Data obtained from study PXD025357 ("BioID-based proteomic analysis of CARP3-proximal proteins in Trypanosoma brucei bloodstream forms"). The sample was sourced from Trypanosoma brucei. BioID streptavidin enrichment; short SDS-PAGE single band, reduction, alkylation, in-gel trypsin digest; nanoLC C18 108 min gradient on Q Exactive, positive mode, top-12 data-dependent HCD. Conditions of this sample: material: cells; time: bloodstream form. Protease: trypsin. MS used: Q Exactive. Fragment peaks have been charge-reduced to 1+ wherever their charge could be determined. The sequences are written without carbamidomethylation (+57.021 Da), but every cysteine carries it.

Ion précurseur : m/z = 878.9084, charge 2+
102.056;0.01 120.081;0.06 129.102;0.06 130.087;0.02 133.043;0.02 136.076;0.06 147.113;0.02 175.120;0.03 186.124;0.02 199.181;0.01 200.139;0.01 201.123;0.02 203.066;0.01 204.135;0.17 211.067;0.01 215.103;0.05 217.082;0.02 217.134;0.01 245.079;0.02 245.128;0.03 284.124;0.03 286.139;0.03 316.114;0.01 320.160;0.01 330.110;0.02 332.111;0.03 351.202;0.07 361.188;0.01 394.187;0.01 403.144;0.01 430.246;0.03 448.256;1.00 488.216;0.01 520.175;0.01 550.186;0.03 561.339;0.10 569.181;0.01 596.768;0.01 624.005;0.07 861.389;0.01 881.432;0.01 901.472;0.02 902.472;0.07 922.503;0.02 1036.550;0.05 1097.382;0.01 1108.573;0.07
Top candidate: VSDEAM(+15.99)GEDFVIPFGK (90%)
Molecular formula: C78H117N17O27S
Calculated monoisotopic mass: 1755.8026 Da
Precursor error: -0.2 ppm
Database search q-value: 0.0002
Protein: Pyruvate dehydrogenase E1 component subunit beta (Tb03.30P12.440, Q57ZD2)
Protein positions: 202-217
Measured neutral mass: 1755.802 Da
Residues whose order the peaks leave open: V1-M6, G7-E8, D9-V11
Marked peaks: E immonium (102.056), F immonium (120.081), y1-H2O (129.102), y1-NH3 (130.087), y1 (147.113), y2-H2O (186.124), int(SD) (203.066), y2 (204.135), int(DE-CO) (217.082), int(PF-CO) (217.134), int(DE) (245.079), int(PF) (245.128), b3-H2O (284.124), int(DEA) (316.114), int(SDE) (332.111), y3 (351.202), int(SDEA) (403.144), y4-H2O (430.246), y4 (448.256), y5 (561.339), y8 (922.503), y10 (1108.573)